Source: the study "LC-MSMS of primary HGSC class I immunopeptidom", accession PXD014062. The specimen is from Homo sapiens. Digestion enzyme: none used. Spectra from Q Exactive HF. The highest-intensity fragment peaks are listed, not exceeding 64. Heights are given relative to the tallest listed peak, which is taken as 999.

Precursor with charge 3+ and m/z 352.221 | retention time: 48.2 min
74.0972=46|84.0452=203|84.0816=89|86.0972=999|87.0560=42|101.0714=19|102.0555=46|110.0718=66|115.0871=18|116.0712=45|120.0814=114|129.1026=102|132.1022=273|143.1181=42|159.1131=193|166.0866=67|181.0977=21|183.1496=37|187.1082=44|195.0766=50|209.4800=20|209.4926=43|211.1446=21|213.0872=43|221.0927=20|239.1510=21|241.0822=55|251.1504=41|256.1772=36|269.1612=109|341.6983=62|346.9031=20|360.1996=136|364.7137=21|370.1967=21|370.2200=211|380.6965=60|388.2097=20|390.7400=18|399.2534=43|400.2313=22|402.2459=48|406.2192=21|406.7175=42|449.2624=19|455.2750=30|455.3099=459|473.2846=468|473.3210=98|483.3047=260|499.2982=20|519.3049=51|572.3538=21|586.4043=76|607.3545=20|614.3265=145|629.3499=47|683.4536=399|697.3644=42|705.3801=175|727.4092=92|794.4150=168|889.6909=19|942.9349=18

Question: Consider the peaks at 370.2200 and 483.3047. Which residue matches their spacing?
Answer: Subtraction gives 113.0847, which matches the residue mass of leucine or isoleucine (L/I) (113.0841).

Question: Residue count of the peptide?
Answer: It contains 9 residues.

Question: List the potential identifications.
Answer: VRNIVANRL
Confidence: 99%

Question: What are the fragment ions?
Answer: Imm-L/I (86.0972), Imm-N (87.0560), y1 (132.1022), b2-17 (239.1510), b2 (256.1772), b3 (370.2200), y3 (402.2459), y4-18 (455.2750), a4 (455.3099), y4 (473.2846), b4 (483.3047), y5 (572.3538)

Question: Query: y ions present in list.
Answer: y1, y3, y4 and y5.